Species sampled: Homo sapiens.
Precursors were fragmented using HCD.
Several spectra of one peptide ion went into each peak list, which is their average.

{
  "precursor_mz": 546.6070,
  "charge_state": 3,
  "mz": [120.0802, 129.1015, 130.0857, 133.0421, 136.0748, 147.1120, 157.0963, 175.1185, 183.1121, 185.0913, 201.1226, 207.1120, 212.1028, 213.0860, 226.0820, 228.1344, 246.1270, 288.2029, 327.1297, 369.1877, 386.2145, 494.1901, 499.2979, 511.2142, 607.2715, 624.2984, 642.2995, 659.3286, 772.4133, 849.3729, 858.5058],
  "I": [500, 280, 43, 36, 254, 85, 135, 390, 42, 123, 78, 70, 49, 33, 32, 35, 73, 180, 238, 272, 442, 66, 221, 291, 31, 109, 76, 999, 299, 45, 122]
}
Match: PSPDNLNQIC(cam)LPNR (0.99)
Molecular formula: C68H112N22O23S
Bond coverage: 8 of 13
Protein: Extracellular matrix protein 1 (ECM1, Q16610)
Protein positions: 172-185
Peaks accounted for: 175.1185: y1 +R; 386.2145: y3 +PN; 499.2979: y4 +L; 659.3286: y5 +C(cam); 772.4133: y6 +I; 185.0913: b2 +PS; 511.2142: b5 +PDN; 624.2984: b6 +L; 369.1877: y3-NH3; 642.2995: y5-NH3; 494.1901: b5-NH3; 607.2715: b6-NH3; 849.3729: b8-NH3; 157.0963: a2; 212.1028: int PN; 213.0860: int PD; 228.1344: int NL; 327.1297: int PDN; 133.0421: immonium C(cam)